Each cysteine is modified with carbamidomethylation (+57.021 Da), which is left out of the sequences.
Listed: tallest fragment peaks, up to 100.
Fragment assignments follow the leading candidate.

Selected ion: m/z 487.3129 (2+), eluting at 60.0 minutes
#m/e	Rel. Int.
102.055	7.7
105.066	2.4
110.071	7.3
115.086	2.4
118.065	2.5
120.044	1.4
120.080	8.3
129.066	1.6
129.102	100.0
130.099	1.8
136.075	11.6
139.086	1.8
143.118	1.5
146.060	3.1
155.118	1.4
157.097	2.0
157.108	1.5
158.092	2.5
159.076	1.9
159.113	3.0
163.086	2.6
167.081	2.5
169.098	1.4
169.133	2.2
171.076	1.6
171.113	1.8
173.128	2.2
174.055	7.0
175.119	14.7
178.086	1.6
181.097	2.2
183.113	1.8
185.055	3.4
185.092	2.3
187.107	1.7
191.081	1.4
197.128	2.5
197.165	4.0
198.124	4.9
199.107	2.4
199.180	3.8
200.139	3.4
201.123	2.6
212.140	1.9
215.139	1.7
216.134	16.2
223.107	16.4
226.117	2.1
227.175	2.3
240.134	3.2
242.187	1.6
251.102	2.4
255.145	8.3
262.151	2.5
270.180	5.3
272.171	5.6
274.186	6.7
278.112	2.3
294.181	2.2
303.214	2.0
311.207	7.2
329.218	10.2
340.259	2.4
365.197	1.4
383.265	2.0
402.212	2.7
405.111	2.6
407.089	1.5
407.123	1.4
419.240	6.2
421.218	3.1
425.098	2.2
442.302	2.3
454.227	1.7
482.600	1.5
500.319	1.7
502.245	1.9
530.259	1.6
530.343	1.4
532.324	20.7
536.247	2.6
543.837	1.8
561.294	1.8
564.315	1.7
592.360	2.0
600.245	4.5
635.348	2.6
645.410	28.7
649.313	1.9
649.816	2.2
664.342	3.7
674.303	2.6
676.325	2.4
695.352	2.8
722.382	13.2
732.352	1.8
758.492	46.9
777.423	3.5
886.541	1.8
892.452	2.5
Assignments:
imm. F: 120.080
y1-H2O: 157.108
y1-NH3: 158.092
y1: 175.119
b2-H2O: 198.124
b2-NH3: 199.107
b2: 216.134
y2-NH3: 255.145
y2: 272.171
b3-H2O: 311.207
b3: 329.218
internal LIL: 340.259
y3-NH3: 402.212
y3: 419.240
b4: 442.302
y4: 532.324
y5: 645.410
y6: 758.492
ID: SKLILFPR - very likely
PTMs: none | Elemental formula: C47H80N12O10 | Calculated monoisotopic mass: 972.6120 Da | Bonds covered: 6 of 7 | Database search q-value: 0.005 | Source protein: Large ribosomal subunit protein eL13 (RPL13, P26373) | Position in protein: 122-129 | Precursor neutral mass: 972.611 Da

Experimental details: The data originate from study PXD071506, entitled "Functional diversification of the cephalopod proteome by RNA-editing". The study covers Homo sapiens and Doryteuthis pealeii. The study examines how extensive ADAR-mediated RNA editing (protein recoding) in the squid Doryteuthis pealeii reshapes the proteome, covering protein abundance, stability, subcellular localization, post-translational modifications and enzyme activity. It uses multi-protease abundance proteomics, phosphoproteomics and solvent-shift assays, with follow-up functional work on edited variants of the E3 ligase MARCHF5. The peptides come from proteins digested with trypsin. The measurements used Orbitrap Exploris 480 as the mass spectrometer and HCD for fragmentation.